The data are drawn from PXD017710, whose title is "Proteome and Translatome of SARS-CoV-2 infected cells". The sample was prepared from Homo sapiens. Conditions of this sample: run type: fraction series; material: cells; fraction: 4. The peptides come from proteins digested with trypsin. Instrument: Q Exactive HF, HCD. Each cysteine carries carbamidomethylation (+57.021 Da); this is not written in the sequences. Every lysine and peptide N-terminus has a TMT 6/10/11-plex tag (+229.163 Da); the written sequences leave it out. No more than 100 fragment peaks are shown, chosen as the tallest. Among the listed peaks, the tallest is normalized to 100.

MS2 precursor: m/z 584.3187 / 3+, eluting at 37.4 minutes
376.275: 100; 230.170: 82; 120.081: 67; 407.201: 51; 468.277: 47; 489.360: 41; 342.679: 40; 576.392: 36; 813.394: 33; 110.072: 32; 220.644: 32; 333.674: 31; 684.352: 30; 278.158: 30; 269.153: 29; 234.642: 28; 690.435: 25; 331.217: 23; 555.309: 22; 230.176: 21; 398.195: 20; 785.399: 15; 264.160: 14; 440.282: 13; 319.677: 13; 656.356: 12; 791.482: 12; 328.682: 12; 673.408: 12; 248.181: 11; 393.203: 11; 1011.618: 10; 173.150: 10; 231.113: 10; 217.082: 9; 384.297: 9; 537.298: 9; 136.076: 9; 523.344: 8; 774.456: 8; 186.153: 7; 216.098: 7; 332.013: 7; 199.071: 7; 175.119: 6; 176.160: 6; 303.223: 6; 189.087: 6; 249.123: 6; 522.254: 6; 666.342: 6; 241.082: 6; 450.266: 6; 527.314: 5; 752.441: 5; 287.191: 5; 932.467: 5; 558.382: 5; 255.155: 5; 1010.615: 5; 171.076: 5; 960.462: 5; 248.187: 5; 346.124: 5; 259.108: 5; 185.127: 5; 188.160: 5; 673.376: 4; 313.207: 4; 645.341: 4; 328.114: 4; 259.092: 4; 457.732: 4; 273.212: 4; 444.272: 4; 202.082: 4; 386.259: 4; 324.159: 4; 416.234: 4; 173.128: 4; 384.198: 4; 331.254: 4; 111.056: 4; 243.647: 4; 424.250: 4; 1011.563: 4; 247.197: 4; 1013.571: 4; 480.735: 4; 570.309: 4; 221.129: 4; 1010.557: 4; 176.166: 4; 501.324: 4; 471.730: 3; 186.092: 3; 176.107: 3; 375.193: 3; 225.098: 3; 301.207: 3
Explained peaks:
376.275 y1 +K
489.360 y2 +L
576.392 y3 +S
690.435 y4 +N
791.482 y5 +T
331.217 b1 +T
468.277 b2 +H
234.642 b2++
555.309 b3 +S
278.158 b3++
684.352 b4 +E
342.679 b4++
813.394 b5 +E
407.201 b5++
960.462 b6 +F
480.735 b6++
558.382 y3-H2O
673.408 y4-NH3
774.456 y5-NH3
450.266 b2-H2O
537.298 b3-H2O
269.153 b3-H2O++
666.342 b4-H2O
333.674 b4-H2O++
398.195 b5-H2O++
471.730 b6-H2O++
522.254 b7-H2O++
303.223 a1
440.282 a2
527.314 a3
656.356 a4
785.399 a5
932.467 a6
189.087 int(SE-CO)
199.071 int(SE-H2O)
202.082 int(NS)
216.098 int(TN)
217.082 int(SE)
221.129 int(FT-CO)
225.098 int(HS)
231.113 int(FT-H2O)
241.082 int(EE-H2O)
249.123 int(FT)
259.092 int(EE)
328.114 int(SEE-H2O)
346.124 int(SEE)
110.072 H immonium
120.081 F immonium
230.170 tag ion
Shortlist:
1. THSEEFTNSLK | 0.99
Calculated mass: 1749.9303 Da
Intensity explained: 75%
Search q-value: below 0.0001
From protein: SH2 domain-containing protein 4A (SH2D4A, Q9H788)
Position in protein: 116-126
Protein's organism: Homo sapiens